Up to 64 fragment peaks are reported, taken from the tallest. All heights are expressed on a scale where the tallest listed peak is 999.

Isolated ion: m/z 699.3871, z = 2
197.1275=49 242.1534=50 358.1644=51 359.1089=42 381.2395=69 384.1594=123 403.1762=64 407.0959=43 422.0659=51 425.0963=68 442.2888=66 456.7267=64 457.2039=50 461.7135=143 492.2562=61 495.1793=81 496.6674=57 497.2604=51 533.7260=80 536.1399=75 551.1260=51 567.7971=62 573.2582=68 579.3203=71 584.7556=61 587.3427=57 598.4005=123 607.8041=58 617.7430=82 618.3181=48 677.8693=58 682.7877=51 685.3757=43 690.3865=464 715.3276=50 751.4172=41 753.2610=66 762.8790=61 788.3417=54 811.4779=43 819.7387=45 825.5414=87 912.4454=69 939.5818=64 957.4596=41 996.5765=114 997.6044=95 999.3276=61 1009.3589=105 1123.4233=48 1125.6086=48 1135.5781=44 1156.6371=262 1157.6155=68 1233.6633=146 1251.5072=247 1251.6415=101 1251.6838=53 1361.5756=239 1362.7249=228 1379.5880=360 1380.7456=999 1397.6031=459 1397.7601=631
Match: QLC[+57.0215]GNNIRPVVK
Posterior probability: 99%
Monoisotopic mass: 1396.7609 Da
Error: -0.9 ppm
Matched intensity: 21%
Cleavages seen: 6 of 11
Protein: Myoferlin (Myof, Q69ZN7)
Protein positions: 210-221
Species: Mus musculus
Peaks accounted for: 242.1534 b2+, 567.7971 b10-H2O++, 573.2582 b5+, 598.4005 y5+, 690.3865 prec-H2O++, 825.5414 y7+, 939.5818 y8+, 996.5765 y9+, 1135.5781 b10-NH3+, 1156.6371 y10+, 1233.6633 b11-H2O+, 1251.6415 b11+

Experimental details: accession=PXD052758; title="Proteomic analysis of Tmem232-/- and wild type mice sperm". The biological material was derived from Mus musculus. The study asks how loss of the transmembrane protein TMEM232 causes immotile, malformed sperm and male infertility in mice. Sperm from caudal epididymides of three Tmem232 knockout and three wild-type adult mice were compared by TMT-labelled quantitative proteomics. Conditions of this sample: material: sperm from caudal epididymis; time: 8 weeks old; multiplexed genotypes: Tmem232 knockout and wild type. Cleavage enzyme: trypsin. The instrument in this experiment was timsTOF Pro. The peak lists were processed by MaxQuant, which moves fragments of known charge to their 1+ m/z.